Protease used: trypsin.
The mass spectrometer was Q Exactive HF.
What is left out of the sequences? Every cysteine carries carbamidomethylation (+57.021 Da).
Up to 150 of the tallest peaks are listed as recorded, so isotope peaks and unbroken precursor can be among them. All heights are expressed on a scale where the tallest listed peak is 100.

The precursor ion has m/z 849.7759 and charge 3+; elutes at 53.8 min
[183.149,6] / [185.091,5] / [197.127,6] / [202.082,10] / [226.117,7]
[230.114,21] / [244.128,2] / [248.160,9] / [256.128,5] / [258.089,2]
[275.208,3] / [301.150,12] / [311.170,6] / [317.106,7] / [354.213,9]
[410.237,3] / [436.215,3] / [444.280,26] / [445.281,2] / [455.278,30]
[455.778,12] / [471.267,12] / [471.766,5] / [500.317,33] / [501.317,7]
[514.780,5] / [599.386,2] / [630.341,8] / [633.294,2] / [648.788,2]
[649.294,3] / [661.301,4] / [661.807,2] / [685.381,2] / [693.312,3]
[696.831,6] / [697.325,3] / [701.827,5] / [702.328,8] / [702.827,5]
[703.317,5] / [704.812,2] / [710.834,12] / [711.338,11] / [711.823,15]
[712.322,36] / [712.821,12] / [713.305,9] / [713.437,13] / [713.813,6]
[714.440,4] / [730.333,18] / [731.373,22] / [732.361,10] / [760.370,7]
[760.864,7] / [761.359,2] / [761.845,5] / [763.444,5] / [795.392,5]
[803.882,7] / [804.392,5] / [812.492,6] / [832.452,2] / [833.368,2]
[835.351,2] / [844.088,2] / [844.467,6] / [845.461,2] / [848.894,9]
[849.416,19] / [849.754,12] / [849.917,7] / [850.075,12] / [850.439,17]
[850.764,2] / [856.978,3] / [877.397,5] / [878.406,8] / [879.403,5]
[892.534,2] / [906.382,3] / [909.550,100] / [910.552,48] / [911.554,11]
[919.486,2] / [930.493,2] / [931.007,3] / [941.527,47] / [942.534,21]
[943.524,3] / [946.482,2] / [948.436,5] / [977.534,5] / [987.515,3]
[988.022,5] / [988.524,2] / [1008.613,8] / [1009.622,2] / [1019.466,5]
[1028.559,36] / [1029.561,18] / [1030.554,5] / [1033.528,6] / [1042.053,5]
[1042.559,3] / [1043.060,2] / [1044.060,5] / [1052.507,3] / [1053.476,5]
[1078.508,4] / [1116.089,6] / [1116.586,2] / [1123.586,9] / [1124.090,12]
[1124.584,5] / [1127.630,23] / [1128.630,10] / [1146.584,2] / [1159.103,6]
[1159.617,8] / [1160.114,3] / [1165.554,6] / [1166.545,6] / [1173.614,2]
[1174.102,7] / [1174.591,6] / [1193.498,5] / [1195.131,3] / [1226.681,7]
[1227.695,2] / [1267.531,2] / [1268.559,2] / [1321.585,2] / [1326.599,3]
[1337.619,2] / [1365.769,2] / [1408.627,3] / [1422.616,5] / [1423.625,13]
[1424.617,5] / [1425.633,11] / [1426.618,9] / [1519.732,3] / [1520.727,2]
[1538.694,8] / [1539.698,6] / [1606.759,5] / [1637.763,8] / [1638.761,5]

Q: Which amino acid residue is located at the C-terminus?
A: Lysine (K)

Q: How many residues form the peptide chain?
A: Residue count: 24.

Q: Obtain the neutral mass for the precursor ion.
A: It is 2546.306 Da, since (m/z − 1.00728) × 3 gives that value.

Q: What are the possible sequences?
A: SNDGSLNFDKDKVVSPITGEPVTK
Conf.: 90%

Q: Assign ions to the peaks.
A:
| m/z | ion |
|---|---|
| 941.527 | y_9+ |
| 1028.559 | y_10+ |
| 444.280 | y_4+ |
| 1127.630 | y_11+ |
| 942.534 | y_9+ M+1 |
| 1029.561 | y_10+ M+1 |
| 710.834 | b_13++ |
| 471.267 | y_9++ |
| 711.338 | b_13++ M+1 |
| 202.082 | b_2+ |
| 1128.630 | y_11+ M+1 |
| 248.160 | y_2+ |
| 630.341 | y_6+ |
| 702.328 | b_13-NH3++ |
| 760.370 | b_14++ |
| 317.106 | b_3+ |
| 1226.681 | y_12+ |
| 803.882 | b_15++ |
| 844.467 | y_8+ |
| 1116.089 | y_21++ |
| 1193.498 | b_11+ |
| 701.827 | b_13-H2O++ |
| 988.022 | y_18++ M+1 |
| 1606.759 | b_15+ |
| 471.766 | y_9++ M+1 |
| 1044.060 | y_19++ |
| 514.780 | y_10++ |
| 702.827 | b_13-NH3++ M+1 |
| 661.301 | b_12++ |
| 1052.507 | b_20++ |
| 987.515 | y_18++ |
| 856.978 | y_16++ |
| 1519.732 | b_14+ |
| 930.493 | y_17++ |
| 844.088 | prec-NH3+++ |
| 1227.695 | y_12+ M+1 |
| 1321.585 | b_12+ |
| 835.351 | b_8+ |
| 1173.614 | y_22++ |
| 1520.727 | b_14+ M+1 |
| 661.807 | b_12++ M+1 |
| 1116.586 | y_21++ M+1 |
| 445.281 | y_4+ M+1 |
| 988.524 | y_18++ M+2 |
Likely also present: SAAAYEQNAFKDELVPVNVPQKK, charge 3, m/z 849.45; its peaks: b_3+ 230.114, y_2+ 275.208, b_4+ 301.150, y_4+ 500.317, y_5+ 599.386, y_7+ 812.492, y_8+ 909.550, y_9+ 1008.613, y_12+ 1365.769, b_14+ 1538.694, b_15+ 1637.763